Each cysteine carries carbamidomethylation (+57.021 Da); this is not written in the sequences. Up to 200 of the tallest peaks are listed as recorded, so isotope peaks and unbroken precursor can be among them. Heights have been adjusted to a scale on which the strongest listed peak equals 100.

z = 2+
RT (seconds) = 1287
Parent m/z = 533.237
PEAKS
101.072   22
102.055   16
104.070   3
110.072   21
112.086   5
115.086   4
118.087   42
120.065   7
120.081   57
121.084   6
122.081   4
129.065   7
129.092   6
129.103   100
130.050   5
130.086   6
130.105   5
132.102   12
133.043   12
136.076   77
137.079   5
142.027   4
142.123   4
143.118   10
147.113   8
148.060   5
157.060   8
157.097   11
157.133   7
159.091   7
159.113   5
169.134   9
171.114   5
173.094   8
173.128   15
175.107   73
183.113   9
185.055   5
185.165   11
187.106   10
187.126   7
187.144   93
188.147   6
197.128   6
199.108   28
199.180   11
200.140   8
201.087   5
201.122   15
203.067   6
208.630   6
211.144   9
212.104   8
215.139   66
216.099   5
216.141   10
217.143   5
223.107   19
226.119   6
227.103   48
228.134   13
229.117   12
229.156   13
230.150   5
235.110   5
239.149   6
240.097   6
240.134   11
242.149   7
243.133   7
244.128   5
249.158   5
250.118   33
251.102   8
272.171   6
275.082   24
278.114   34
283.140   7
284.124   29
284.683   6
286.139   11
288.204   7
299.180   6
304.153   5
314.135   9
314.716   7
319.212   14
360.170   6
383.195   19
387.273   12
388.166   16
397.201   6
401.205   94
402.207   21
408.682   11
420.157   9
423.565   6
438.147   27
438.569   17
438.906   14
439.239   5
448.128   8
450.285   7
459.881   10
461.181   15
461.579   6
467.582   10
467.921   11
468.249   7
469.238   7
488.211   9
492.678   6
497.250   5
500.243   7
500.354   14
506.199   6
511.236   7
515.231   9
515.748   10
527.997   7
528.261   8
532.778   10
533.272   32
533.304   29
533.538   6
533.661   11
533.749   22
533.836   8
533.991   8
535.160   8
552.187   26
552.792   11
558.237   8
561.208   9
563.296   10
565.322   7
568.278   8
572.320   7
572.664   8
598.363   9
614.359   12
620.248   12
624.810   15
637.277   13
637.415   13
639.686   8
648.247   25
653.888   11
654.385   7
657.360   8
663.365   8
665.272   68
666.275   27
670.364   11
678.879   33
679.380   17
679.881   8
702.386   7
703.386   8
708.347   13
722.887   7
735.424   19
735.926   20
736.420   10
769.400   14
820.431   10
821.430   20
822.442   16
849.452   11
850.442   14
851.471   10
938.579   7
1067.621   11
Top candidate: NYCNLPEGV
Probability correct: 0.99
Backbone bonds with an ion: 7 of 8
Precursor neutral mass: 1064.459 Da
Cleavage: one end was not made by the enzyme
Residues the ladder does not order: N1-Y2
Interpreted peaks:
- 102.055: imm(E)
- 118.087: y1
- 133.043: imm(C(cam))
- 136.076: imm(Y)
- 137.079: imm(Y) iso1
- 157.097: y2-H2O
- 175.107: y2
- 250.118: a2
- 278.114: b2
- 284.124: int(PEG)
- 286.139: y3-H2O
- 304.153: y3
- 383.195: y4-H2O
- 388.166: int(CNL)
- 401.205: y4
- 402.207: y4 iso1
- 438.147: b3
- 535.160: b4-NH3
- 552.187: b4
- 637.277: a5
- 648.247: b5-NH3
- 665.272: b5
- 666.275: b5 iso1

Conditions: Taxonomy: Homo sapiens. Experimental condition: material: sperm; extract: acid-extracted protamines, gel bands of protamine 1 and 2. The protease used was trypsin. Instrument | Orbitrap Fusion Lumos.